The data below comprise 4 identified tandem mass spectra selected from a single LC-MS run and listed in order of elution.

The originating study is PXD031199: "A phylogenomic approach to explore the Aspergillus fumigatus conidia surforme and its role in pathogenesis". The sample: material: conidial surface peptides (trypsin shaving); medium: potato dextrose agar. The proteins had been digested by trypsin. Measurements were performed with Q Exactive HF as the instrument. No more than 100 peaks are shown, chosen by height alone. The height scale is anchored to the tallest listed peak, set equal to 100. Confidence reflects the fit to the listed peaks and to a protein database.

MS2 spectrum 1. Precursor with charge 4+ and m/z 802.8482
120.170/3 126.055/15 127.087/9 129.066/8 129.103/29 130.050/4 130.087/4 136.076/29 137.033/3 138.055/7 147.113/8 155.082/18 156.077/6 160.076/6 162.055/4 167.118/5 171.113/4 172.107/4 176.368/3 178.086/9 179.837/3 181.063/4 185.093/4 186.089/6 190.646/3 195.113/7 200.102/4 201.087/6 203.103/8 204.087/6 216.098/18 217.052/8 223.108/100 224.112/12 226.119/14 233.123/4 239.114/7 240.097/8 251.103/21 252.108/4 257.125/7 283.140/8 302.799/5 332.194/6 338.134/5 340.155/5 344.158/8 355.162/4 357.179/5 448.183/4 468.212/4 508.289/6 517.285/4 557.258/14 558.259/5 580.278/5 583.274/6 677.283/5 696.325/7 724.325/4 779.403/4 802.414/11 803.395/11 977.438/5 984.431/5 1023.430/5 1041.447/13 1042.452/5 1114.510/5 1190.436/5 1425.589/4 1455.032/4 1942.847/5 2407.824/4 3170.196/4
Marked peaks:
m/z 147.113: y1 +K
m/z 332.194: y3 +GQ
m/z 580.278: y5 +TM(ox)
m/z 355.162: y6(2+) +E
m/z 984.431: y9 +SST
m/z 1041.447: y10 +G
m/z 251.103: b2 +SY
m/z 338.134: b3 +S
m/z 129.103: y1-H2O
m/z 130.087: y1-NH3
m/z 1023.430: y10-H2O
m/z 1114.510: y11-CH4SO
m/z 448.183: b4-H2O
m/z 223.108: a2
m/z 344.158: internal-SQQ
m/z 136.076: imm Y
m/z 224.112: a2 isotope
m/z 252.108: b2 isotope
m/z 1042.452: y10 isotope
Match: SYSQQAYDSVRGETDNQTHGSSTETM(ox)GQK (0.90)
PTMs: oxidation on M26
Error: -0.3 ppm
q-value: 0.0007

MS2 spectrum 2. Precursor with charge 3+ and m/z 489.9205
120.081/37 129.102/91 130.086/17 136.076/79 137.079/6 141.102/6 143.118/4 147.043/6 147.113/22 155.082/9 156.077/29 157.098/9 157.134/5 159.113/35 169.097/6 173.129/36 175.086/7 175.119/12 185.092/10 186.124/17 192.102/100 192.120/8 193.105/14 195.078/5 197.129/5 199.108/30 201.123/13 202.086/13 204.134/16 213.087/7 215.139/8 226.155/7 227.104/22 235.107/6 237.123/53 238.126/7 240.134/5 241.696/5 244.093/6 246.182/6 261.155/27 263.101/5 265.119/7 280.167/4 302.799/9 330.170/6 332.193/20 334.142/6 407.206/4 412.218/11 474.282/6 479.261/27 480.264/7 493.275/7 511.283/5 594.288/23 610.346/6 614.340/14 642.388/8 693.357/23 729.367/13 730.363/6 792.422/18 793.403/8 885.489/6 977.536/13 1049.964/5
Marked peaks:
m/z 147.113: y1 +K
m/z 204.134: y2 +G
m/z 261.155: y3 +G
m/z 332.193: y4 +A
m/z 479.261: y5 +F
m/z 240.134: y5(2+)
m/z 594.288: y6 +D
m/z 693.357: y7 +V
m/z 792.422: y8 +V
m/z 977.536: y10 +GK
m/z 265.119: b2 +YT
m/z 129.102: y1-H2O
m/z 130.086: y1-NH3
m/z 186.124: y2-H2O
m/z 237.123: a2
m/z 334.142: internal-DFA
m/z 412.218: internal-PEGK
m/z 120.081: imm F
m/z 136.076: imm Y
m/z 137.079: imm Y isotope
m/z 238.126: a2 isotope
m/z 480.264: y5 isotope
Match: YTPEGKVVDFAGGK (0.99)
PTMs: none
Error: -0.6 ppm
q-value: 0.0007

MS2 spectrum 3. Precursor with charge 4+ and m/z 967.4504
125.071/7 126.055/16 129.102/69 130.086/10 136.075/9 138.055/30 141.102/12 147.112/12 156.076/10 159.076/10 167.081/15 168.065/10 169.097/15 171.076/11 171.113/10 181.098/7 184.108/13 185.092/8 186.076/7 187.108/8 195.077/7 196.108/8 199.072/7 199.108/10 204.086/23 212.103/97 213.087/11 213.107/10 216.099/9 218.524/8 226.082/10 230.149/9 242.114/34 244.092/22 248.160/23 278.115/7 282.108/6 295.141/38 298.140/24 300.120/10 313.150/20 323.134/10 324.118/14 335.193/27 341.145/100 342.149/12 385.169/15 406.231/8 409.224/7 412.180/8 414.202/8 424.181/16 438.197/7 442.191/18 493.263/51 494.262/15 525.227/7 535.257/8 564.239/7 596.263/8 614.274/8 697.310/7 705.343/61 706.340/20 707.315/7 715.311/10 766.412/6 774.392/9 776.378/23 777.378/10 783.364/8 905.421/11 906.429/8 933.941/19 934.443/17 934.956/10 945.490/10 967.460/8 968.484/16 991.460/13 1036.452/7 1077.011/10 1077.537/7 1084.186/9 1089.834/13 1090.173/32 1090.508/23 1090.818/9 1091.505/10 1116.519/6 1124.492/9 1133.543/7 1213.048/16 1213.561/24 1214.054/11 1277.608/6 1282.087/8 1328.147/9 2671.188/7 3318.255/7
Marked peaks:
m/z 147.112: y1 +K
m/z 248.160: y2 +T
m/z 335.193: y3 +S
m/z 406.231: y4 +A
m/z 493.263: y5 +S
m/z 705.343: y7 +PD
m/z 776.378: y8 +A
m/z 905.421: y9 +E
m/z 1036.452: y10 +M
m/z 783.364: y16(2+)
m/z 933.941: y19(2+) +STL
m/z 991.460: y20(2+) +D
m/z 1213.048: y25(2+)
m/z 1089.834: y34(3+)
m/z 159.076: b2 +AS
m/z 697.310: b7
m/z 129.102: y1-H2O
m/z 130.086: y1-NH3
m/z 230.149: y2-H2O
m/z 242.114: b3-H2O
m/z 1124.492: b12-H2O
m/z 1328.147: b28-H2O(2+)
m/z 282.108: internal-PDS-H2O
m/z 295.141: internal-TPN-H2O
m/z 298.140: internal-EPA
m/z 300.120: internal-PDS
m/z 313.150: internal-TPN
m/z 323.134: internal-PNE-H2O
m/z 341.145: internal-PNE
m/z 385.169: internal-PAES
m/z 412.180: internal-NEPA
m/z 438.197: internal-PNEP
m/z 442.191: internal-TPNE
m/z 342.149: internal-PNE isotope
m/z 494.262: y5 isotope
m/z 777.378: y8 isotope
m/z 906.429: y9 isotope
m/z 934.443: y19(2+) isotope
m/z 1090.173: y34(3+) isotope
m/z 1090.508: y34(3+) 2nd isotope
Match: ASTPNEPAESGTATKGSEAVDSTLGRASASMEAPDSASTK (0.90)
PTMs: none
Error: -0.9 ppm
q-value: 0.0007

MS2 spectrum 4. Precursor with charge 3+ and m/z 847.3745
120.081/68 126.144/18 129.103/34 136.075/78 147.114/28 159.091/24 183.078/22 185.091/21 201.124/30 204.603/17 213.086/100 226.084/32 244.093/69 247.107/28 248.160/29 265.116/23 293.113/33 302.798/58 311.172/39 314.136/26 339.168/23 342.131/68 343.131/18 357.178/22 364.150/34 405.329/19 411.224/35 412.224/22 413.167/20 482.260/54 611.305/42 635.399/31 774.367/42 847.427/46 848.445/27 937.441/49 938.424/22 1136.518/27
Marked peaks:
m/z 147.114: y1 +K
m/z 248.160: y2 +T
m/z 411.224: y3 +Y
m/z 482.260: y4 +A
m/z 611.305: y5 +E
m/z 774.367: y6 +Y
m/z 937.441: y7 +Y
m/z 1136.518: y9 +AQ
m/z 244.093: b2 +EN
m/z 357.178: b3 +L
m/z 129.103: y1-H2O
m/z 226.084: b2-H2O
m/z 339.168: b3-H2O
m/z 185.091: internal-PD-CO
m/z 213.086: internal-PD
m/z 247.107: internal-YT-H2O
m/z 265.116: internal-YT
m/z 293.113: internal-YE
m/z 314.136: internal-TPD
m/z 342.131: internal-PDE
m/z 364.150: internal-YEA
m/z 413.167: internal-PDEA
m/z 120.081: imm F
m/z 136.075: imm Y
m/z 343.131: internal-PDE isotope
Match: ENLAGSDGFTPDEAAQYYEAYTK (0.90)
PTMs: none
Error: -0.4 ppm
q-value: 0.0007